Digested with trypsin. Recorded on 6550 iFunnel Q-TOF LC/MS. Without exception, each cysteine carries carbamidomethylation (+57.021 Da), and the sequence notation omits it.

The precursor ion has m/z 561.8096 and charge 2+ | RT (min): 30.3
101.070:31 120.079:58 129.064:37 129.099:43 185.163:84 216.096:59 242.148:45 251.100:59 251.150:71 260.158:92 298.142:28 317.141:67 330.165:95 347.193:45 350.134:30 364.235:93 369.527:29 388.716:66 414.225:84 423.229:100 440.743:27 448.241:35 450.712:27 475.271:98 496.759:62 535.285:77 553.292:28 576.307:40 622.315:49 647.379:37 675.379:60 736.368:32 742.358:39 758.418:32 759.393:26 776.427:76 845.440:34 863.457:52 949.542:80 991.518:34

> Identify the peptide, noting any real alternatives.
HLIPDVTSQL (prob. 99%)

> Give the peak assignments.
mz,ion
260.16,y2
347.19,y3
448.24,y4
759.39,y7
251.15,b2
364.24,b3
576.31,b5
675.38,b6
776.43,b7
388.72,b7++
863.46,b8
991.52,b9
242.15,y2-H2O
330.17,y3-NH3
742.36,y7-NH3
758.42,b7-H2O
845.44,b8-H2O
423.23,b8-H2O++
553.29,precursor-NH3++
216.10,int(SQ)
101.07,Imm-Q